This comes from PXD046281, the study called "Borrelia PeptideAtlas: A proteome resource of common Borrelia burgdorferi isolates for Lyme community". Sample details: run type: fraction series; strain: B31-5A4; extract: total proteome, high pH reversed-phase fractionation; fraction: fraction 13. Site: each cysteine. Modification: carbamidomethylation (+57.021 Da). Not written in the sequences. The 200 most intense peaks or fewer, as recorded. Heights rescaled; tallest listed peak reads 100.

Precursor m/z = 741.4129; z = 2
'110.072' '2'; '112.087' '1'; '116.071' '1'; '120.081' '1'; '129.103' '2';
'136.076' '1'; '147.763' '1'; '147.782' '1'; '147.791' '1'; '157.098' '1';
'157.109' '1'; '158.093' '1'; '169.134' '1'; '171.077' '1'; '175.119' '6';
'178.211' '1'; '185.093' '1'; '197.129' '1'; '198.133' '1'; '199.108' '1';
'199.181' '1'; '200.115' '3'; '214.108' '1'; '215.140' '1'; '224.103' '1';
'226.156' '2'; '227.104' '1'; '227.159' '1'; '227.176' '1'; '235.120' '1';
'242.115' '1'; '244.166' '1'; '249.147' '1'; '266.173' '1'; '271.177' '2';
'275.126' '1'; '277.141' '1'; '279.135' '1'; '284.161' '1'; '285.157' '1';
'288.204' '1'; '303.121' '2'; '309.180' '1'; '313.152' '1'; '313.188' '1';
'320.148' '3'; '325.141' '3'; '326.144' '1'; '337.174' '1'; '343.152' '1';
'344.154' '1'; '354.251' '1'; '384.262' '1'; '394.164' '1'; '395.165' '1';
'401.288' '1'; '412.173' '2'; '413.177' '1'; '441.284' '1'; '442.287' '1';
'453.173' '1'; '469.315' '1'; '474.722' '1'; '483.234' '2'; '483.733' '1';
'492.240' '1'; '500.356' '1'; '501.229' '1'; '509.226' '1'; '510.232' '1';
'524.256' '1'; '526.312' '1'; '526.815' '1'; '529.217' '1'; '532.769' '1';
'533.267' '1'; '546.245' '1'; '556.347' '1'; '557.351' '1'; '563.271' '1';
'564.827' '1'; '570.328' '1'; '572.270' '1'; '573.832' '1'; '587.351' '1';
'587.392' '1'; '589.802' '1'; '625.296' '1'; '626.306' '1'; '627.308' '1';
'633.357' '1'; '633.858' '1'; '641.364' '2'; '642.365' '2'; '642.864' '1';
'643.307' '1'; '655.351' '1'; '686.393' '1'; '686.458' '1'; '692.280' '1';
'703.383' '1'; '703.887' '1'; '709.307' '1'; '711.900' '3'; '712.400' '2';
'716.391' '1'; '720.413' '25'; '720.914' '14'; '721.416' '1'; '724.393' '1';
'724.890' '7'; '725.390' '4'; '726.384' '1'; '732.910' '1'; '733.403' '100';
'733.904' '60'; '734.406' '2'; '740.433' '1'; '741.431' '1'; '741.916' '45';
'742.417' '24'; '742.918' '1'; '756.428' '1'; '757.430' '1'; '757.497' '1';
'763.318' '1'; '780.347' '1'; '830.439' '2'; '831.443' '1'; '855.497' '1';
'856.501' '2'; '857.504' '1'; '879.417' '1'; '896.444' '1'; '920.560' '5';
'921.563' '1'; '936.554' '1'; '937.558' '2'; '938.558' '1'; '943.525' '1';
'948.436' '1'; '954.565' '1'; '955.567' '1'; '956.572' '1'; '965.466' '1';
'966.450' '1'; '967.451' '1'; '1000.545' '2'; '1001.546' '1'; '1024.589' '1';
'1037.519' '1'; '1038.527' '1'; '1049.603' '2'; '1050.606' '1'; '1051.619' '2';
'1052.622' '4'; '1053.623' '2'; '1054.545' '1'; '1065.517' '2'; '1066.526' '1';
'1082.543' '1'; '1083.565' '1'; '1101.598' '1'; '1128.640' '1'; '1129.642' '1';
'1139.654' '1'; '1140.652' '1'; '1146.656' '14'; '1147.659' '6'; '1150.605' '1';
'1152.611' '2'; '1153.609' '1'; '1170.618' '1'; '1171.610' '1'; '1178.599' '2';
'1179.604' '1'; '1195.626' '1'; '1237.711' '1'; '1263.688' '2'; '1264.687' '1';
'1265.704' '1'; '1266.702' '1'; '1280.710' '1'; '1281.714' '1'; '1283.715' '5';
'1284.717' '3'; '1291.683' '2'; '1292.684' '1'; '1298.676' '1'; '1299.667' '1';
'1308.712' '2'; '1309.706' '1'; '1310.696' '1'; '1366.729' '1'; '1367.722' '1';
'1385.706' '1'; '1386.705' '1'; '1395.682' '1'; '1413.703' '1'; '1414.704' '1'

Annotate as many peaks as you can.
y1 +R = 175.119 | y2 +L = 288.204 | y3 +L = 401.288 | y4 +V = 500.356 | y5 +S = 587.392 | y6 +V = 686.458 | y7 +A = 757.497 | y8 +Y = 920.560 | y9 +E = 1049.603 | y10 +P = 1146.656 | y10^2+ = 573.832 | y11 +H = 1283.715 | y11^2+ = 642.365 | y1-H2O = 157.109 | y1-NH3 = 158.093 | y2-NH3 = 271.177 | y3-NH3 = 384.262 | y10-H2O = 1128.640 | y10-H2O^2+ = 564.827 | y11-H2O^2+ = 633.357 | b8-NH3^2+ = 483.234 | b9-NH3^2+ = 532.769 | prec-NH3^2+ = 732.910 | H immonium = 110.072 | R-NH3 immonium = 112.087 | Y immonium = 136.076 | b8-NH3^2+ isotope = 483.733 | b9-NH3^2+ isotope = 533.267 | y11-H2O^2+ isotope = 633.858 | y11^2+ isotope = 642.864 | y8 isotope = 921.563 | y9 isotope = 1050.606 | y10-H2O isotope = 1129.642 | y10 isotope = 1147.659 | y11 isotope = 1284.717

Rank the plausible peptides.
(+42.01)-RHPEYAVSVLLR, 0.99